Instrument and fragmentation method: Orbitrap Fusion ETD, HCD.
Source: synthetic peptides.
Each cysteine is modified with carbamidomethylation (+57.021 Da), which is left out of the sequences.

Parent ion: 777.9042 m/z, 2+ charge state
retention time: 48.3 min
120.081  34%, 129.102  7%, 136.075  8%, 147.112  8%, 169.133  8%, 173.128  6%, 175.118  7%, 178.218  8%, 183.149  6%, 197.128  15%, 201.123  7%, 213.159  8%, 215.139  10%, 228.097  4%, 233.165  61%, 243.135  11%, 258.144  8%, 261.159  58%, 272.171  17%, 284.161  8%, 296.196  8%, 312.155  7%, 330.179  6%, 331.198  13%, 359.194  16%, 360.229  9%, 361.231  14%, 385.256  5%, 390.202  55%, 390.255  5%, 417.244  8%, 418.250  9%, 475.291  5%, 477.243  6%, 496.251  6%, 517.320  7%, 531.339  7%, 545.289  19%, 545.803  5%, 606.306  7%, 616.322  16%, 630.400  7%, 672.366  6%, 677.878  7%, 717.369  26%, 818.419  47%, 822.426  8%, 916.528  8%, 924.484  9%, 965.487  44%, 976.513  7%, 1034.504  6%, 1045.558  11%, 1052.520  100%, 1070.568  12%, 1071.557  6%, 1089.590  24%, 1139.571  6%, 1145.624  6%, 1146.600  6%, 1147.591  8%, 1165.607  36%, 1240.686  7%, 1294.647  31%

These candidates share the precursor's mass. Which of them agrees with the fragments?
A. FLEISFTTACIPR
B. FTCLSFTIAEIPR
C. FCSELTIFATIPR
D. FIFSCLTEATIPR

Choice A, FLEISFTTACIPR.

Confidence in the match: confident
Matched peaks: 120.08: imm. F | 173.13: int. IS-CO | 175.12: y1 | 201.12: int. IS | 215.14: int. LE-CO | 233.17: a2 | 243.14: int. LE | 261.16: b2 | 272.17: y2 | 359.19: y6++ | 385.26: y3 | 390.20: b3 | 545.29: y4 | 616.32: y5 | 717.37: y6 | 818.42: y7 | 965.49: y8 | 1034.50: y9-H2O | 1052.52: y9 | 1147.59: y10-H2O | 1165.61: y10 | 1294.65: y11